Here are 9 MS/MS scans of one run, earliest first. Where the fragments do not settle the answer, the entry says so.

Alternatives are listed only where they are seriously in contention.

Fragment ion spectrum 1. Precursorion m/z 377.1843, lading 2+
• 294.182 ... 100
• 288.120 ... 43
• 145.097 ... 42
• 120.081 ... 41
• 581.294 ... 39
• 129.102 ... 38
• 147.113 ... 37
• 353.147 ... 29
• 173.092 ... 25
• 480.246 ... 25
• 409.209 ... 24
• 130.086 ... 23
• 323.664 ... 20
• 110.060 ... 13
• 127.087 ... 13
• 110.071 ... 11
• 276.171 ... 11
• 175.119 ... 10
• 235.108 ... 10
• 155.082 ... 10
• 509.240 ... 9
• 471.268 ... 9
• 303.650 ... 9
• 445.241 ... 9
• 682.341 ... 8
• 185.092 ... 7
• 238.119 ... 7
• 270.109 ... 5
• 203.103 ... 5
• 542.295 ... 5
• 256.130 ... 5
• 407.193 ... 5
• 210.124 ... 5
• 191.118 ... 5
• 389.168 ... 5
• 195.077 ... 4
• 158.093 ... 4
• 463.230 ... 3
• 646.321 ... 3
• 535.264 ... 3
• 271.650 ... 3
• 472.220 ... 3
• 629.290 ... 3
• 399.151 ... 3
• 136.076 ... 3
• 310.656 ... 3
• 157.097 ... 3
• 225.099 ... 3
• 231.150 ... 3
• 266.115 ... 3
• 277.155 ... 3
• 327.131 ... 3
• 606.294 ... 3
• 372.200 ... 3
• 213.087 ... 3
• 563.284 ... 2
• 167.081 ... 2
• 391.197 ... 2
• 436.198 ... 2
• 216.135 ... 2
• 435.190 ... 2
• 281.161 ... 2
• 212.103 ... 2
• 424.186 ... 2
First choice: FPGSM[Oxidation]AK
How sure: fairly confident, 95%
Lower-ranked matches: nothing close
Formula: C33H52N8O10S
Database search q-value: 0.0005
From protein: Conserved protein (Rv1156, O06554)
Location: 78-84
Taxon: Mycobacterium tuberculosis
Fragment ions:
147.11 → y1
509.24 → y5
606.29 → y6
303.65 → y6 2+
129.10 → y1-H2O
130.09 → y1-NH3
435.19 → y4-NH3
445.24 → y5-CH4SO
542.30 → y6-CH4SO
271.65 → y6-CH4SO 2+
472.22 → b5-CH4SO
120.08 → immonium F
Likely interfering peptide: ATTADFK [z=2] - b2 173.09, y2 294.18, y3 409.21, y4 480.25, y5 581.29, y6 682.34

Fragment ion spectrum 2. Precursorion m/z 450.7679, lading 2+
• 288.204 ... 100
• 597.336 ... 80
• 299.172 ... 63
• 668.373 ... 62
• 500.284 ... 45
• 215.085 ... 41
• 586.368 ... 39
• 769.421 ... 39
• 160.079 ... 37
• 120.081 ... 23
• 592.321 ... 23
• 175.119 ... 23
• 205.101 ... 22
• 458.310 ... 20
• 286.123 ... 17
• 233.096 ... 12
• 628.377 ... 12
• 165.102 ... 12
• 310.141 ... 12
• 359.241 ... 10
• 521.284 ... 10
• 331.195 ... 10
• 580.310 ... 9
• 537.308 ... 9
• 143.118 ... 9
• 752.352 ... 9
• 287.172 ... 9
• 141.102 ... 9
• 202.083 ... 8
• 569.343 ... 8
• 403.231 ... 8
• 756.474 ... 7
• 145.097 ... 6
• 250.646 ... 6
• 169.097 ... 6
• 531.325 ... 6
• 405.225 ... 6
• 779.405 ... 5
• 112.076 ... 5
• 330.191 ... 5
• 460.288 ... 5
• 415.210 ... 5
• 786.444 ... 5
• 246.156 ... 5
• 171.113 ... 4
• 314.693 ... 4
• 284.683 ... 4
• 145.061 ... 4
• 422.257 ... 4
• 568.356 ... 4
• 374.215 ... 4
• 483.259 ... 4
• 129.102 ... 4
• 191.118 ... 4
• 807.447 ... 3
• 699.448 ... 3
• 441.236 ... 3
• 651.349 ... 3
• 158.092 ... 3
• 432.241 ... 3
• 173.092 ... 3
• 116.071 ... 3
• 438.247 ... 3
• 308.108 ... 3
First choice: SGGIQVIAR
How sure: fairly confident, 90%
Lower-ranked matches: nothing close
Formula: C38H69N13O12
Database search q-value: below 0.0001
From protein: HTH-type transcriptional regulator Rv1719 (Rv1719, P71977)
Location: 10-18
Taxon: Mycobacterium tuberculosis
Fragment ions:
175.12 → y1
246.16 → y2
359.24 → y3
458.31 → y4
586.37 → y5
699.45 → y6
756.47 → y7
145.06 → b2
202.08 → b3
158.09 → y1-NH3
569.34 → y5-NH3
Likely interfering peptide: MTAPPDLR [z=2] - b2 233.10, y2 288.20, y3 403.23, y4 500.28, y5 597.34, y6 668.37, y7 769.42

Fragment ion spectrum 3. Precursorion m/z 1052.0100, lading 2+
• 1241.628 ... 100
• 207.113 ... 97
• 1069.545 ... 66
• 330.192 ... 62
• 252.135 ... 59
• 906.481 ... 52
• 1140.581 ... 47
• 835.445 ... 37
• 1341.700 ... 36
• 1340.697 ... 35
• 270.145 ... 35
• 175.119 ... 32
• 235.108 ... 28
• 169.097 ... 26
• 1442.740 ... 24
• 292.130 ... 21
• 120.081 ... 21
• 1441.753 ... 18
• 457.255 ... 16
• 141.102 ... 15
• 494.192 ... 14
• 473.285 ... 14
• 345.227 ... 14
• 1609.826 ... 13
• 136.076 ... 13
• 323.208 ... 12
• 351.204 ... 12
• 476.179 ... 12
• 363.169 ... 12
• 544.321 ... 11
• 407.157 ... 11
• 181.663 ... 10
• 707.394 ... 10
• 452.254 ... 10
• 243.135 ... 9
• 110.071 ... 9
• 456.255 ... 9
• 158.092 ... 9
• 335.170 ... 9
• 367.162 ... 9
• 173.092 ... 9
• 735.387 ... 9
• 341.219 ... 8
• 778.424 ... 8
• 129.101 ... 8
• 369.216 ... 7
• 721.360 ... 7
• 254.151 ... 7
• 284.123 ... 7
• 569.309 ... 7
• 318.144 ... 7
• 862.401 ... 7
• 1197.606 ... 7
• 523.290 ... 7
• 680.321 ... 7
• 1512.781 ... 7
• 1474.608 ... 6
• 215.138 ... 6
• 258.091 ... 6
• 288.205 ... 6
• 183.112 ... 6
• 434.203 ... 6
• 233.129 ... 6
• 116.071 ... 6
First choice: SFGSDPATVTAYAGAYAQGLR
How sure: confident, 99%
Lower-ranked matches: nothing close
Formula: C93H139N25O31
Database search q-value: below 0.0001
From protein: Beta-hexosaminidase LpqI (lpqI, L7N6B0)
Location: 194-214
Taxon: Mycobacterium tuberculosis
Fragment ions:
175.12 → y1
288.21 → y2
345.23 → y3
473.29 → y4
544.32 → y5
707.39 → y6
778.42 → y7
835.45 → y8
906.48 → y9
1069.55 → y10
1140.58 → y11
1241.63 → y12
1340.70 → y13
1441.75 → y14
1512.78 → y15
1609.83 → y16
235.11 → b2
292.13 → b3
494.19 → b5
862.40 → b9
158.09 → y1-NH3
456.26 → y4-NH3
476.18 → b5-H2O
207.11 → a2
141.10 → internal PA-CO
169.10 → internal PA
173.09 → internal AT
252.14 → internal PAT-H2O
270.15 → internal PAT
284.12 → internal DPA
363.17 → internal YAQ
369.22 → internal PATV
407.16 → internal FGSD
434.20 → internal AYAQ
120.08 → immonium F
136.08 → immonium Y
1341.70 → y13 isotope

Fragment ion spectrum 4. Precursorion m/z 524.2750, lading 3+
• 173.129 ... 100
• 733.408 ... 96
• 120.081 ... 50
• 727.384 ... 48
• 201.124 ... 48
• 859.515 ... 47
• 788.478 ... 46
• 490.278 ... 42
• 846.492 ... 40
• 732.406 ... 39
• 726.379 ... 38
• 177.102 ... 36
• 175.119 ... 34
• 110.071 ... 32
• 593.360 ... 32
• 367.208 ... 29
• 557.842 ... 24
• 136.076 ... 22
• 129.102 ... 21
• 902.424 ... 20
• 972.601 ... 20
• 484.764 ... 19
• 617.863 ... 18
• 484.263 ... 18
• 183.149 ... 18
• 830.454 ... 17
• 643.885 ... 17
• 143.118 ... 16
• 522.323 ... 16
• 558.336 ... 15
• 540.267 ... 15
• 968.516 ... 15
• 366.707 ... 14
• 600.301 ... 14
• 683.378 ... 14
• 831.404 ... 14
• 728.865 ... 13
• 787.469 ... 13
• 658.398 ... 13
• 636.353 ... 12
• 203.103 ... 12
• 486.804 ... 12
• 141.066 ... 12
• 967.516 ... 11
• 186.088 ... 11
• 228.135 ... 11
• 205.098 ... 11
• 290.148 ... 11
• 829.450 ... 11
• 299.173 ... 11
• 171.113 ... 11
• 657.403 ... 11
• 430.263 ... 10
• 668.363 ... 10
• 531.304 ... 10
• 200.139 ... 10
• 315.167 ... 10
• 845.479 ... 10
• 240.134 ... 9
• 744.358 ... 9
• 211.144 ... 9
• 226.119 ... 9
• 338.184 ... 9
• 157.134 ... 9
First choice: TVNLAAVASGFGGGGHR
How sure: fairly confident, 90%
Lower-ranked matches: nothing close
Formula: C67H107N23O21
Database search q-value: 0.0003
From protein: Bifunctional oligoribonuclease and PAP phosphatase NrnA (nrnA, P71615)
Location: 297-313
Taxon: Mycobacterium tuberculosis
Fragment ions:
175.12 → y1
540.27 → y6
744.36 → y8
902.42 → y10
201.12 → b2
315.17 → b3
726.38 → y16-H2O 2+
173.13 → a2
299.17 → internal NLA
110.07 → immonium H
120.08 → immonium F
Likely interfering peptide: ANTTAAALAGLKPAFR [z=3] - b2 186.09, y4 490.28, y7 788.48, y8 859.52, y9 972.60

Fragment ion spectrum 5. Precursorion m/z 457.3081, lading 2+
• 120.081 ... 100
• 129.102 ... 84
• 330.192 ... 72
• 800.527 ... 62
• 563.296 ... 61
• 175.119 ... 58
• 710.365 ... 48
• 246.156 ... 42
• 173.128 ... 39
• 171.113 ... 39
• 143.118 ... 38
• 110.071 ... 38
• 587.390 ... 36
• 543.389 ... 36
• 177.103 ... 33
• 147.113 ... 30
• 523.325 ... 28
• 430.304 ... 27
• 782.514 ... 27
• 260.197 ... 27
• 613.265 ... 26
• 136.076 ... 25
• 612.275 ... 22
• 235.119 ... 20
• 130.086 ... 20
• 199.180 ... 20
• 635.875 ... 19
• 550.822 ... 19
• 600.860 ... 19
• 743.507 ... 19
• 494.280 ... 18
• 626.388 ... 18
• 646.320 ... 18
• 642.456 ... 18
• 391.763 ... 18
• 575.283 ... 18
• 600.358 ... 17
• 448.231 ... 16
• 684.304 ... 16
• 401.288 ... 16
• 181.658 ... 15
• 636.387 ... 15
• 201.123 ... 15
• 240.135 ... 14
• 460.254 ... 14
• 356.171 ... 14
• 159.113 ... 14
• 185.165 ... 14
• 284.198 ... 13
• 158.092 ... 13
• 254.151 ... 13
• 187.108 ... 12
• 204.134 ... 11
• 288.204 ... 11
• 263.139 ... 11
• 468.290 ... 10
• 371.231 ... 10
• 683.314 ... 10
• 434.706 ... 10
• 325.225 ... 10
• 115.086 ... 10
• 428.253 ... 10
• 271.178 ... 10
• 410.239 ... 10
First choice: IGTVLGILK
How sure: confident, 99%
Lower-ranked matches: nothing close
Formula: C43H80N10O11
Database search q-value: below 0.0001
From protein: Adenylosuccinate synthetase (purA, P9WHN3)
Location: 259-267
Taxon: Mycobacterium tuberculosis
Fragment ions:
147.11 → y1
260.20 → y2
430.30 → y4
543.39 → y5
642.46 → y6
743.51 → y7
800.53 → y8
171.11 → b2
371.23 → b4
129.10 → y1-H2O
130.09 → y1-NH3
782.51 → y8-H2O
391.76 → y8-H2O 2+
254.15 → b3-H2O
523.33 → b6-H2O
143.12 → a2
284.20 → internal LGI

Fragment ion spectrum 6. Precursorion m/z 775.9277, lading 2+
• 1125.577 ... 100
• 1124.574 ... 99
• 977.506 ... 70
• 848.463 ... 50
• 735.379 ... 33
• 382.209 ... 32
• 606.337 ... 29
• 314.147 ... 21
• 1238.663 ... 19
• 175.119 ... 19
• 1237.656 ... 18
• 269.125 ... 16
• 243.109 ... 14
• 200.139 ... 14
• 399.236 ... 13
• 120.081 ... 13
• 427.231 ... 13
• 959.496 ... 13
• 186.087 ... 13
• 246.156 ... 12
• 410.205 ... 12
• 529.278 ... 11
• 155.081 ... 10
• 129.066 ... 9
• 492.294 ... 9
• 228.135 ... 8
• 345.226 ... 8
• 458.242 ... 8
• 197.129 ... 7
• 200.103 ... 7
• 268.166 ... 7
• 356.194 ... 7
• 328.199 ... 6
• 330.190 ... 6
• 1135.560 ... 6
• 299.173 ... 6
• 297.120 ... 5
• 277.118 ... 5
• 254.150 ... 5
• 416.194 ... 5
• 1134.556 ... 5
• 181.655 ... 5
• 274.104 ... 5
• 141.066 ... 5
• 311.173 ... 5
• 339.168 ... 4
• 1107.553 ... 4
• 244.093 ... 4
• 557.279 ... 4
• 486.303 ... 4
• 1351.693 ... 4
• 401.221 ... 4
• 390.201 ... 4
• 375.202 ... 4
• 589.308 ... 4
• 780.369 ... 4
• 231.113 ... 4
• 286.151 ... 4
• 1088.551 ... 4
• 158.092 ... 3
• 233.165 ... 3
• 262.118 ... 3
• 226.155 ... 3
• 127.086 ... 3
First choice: KPFSVVLFDEIEK
How sure: tentative, 60%
Lower-ranked matches: nothing close
Fragment ions:
780.37 → y6
226.16 → b2
356.19 → b3-NH3
345.23 → a3
120.08 → immonium F
Likely interfering peptide: AGANLFELENFVAR [z=2] - b2 129.07, y1 175.12, b3 200.10, y2 246.16, b4 314.15, b5 427.23, y4 492.29, y5 606.34, y6 735.38, y7 848.46, y8 977.51, y9 1124.57, y10 1237.66, y11 1351.69

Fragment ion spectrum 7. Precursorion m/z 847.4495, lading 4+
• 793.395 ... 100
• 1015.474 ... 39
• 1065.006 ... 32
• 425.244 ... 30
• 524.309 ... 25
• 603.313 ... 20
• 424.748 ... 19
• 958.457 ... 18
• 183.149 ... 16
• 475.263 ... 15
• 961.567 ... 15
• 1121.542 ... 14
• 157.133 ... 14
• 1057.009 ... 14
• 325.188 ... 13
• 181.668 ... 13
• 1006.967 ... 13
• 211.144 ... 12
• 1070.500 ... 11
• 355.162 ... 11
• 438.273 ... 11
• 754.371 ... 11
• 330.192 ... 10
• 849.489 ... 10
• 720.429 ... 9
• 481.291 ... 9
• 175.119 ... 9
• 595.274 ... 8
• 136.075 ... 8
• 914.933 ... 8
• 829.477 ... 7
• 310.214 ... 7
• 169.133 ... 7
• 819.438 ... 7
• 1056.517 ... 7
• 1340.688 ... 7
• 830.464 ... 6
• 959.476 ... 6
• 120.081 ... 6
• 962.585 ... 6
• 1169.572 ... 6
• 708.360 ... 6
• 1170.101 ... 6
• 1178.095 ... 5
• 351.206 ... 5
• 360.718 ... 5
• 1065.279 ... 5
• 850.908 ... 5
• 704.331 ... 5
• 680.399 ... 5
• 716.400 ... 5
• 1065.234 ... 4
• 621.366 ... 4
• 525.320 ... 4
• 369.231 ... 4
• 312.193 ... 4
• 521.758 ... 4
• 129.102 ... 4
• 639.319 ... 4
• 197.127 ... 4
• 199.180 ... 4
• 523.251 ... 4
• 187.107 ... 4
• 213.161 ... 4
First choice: AIPIVDVPVQLIVNSQDPYVRPYGYDQTAR
How sure: fairly confident, 90%
Lower-ranked matches: nothing close
Formula: C154H240N40O46
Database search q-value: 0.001
From protein: Probable oxidoreductase EphD (ephD, P9WGS3)
Location: 237-266
Taxon: Mycobacterium tuberculosis
Fragment ions:
175.12 → y1
475.26 → y4
1070.50 → y9
793.40 → y13 2+
850.91 → y14 2+
914.93 → y15 2+
958.46 → y16 2+
1015.47 → y17 2+
1065.01 → y18 2+
1121.54 → y19 2+
1178.10 → y20 2+
1006.97 → y17-NH3 2+
1169.57 → y20-NH3 2+
157.13 → a2
169.13 → internal VP-CO
183.15 → internal IP-CO
197.13 → internal VP
211.14 → internal IP
213.16 → internal IV
310.21 → internal PIV
325.19 → internal PVQ
425.24 → internal PIVD
438.27 → internal PVQL
524.31 → internal PIVDV
621.37 → internal PIVDVP
136.08 → immonium Y

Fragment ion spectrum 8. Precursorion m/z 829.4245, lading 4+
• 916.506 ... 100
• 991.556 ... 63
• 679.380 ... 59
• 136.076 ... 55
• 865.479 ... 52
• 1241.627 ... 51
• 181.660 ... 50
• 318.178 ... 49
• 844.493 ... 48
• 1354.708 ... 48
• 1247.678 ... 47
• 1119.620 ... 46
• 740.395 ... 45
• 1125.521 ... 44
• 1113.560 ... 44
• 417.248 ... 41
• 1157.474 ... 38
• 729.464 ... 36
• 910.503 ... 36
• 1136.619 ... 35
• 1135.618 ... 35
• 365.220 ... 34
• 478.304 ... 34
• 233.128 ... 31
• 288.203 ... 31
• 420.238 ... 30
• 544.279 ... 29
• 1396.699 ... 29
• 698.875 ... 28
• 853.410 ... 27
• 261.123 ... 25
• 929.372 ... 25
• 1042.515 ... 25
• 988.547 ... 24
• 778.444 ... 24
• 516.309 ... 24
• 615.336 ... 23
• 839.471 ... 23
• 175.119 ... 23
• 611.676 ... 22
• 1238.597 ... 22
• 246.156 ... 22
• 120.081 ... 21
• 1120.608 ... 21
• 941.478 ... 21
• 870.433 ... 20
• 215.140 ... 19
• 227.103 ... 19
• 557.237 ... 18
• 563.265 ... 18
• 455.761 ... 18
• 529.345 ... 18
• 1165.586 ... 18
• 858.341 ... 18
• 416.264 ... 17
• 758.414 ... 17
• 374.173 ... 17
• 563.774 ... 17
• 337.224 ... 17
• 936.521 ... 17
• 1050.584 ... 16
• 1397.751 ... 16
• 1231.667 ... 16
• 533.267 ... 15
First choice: IDPENTDWDALAAAPGPLILQATASHLAESAR
How sure: fairly confident, 90%
Lower-ranked matches: nothing close
Formula: C145H228N40O49
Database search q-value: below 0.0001
From protein: Probable uroporphyrin-III C-methyltransferase HemD (Uroporphyrinogen III methylase) (Urogen III methylase) (SUMT) (Urogen III methylase) (UROM) (hemD, Q6MX34)
Location: 181-212
Taxon: Mycobacterium tuberculosis
Fragment ions:
175.12 → y1
246.16 → y2
533.27 → y5
870.43 → y8
941.48 → y9
1042.52 → y10
1113.56 → y11
1241.63 → y12
1354.71 → y13
839.47 → y16 2+
916.51 → y18 2+
1157.47 → b10
853.41 → y8-NH3
365.22 → internal PGPL
478.30 → internal PGPLI
Likely interfering peptide: LTPEFVAPVVAYLC[Carbamidomethyl]TEEC[Carbamidomethyl]ADNASVYVVGGGK [z=4] - b2 215.14, y4 318.18, y5 417.25, y7 679.38, y8 778.44, y9 865.48, y10 936.52, y12 1165.59

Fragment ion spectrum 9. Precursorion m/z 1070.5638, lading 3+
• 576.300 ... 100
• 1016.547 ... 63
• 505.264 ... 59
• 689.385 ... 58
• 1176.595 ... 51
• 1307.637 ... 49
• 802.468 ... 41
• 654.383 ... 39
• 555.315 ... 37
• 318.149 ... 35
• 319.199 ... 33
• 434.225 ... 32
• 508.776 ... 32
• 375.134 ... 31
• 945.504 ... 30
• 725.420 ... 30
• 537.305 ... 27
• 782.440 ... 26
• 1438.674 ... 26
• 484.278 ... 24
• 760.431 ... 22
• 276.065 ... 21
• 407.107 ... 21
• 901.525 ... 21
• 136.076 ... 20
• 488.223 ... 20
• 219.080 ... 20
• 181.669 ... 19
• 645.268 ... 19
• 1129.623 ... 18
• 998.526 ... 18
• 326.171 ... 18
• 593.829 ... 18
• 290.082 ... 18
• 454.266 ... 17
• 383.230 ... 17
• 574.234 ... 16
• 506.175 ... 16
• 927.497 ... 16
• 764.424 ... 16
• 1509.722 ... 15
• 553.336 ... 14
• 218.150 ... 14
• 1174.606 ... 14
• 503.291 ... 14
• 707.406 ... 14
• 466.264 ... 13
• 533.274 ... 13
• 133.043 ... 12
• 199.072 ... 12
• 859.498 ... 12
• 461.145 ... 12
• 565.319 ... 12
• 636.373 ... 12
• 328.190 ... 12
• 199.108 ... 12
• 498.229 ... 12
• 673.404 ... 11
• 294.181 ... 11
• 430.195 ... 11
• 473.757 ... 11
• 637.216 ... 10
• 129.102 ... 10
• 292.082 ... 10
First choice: M[Oxidation]AVPIDLPSGQQLVLTAGDLDEAVSGLLTNR
How sure: tentative, 60%
Lower-ranked matches: nothing close
Fragment ions:
503.29 → y4
673.40 → y6
760.43 → y7
859.50 → y8
1174.61 → y11
219.08 → b2
318.15 → b3
Likely interfering peptide: TPTIAAVAGYALGGGC[Carbamidomethyl]ELAMMC[Carbamidomethyl]DVLIAADTAK [z=3] - b2 199.11, y2 218.15, y3 319.20, y4 434.23, b5 484.28, y5 505.26, b6 555.32, y6 576.30, b7 654.38, y7 689.39, b8 725.42, b9 782.44, y8 802.47, b10 945.50, b11 1016.55, b12 1129.62, y11 1176.60, y12 1307.64, y13 1438.67

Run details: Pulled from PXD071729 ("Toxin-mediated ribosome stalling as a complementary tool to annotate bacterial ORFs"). Sample from Mycobacterium tuberculosis H37Rv. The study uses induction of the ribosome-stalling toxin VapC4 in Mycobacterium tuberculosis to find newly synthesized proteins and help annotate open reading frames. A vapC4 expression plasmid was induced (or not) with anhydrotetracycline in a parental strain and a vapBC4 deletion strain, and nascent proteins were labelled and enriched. Enzyme: trypsin. Measurements were performed with Orbitrap Eclipse as the instrument.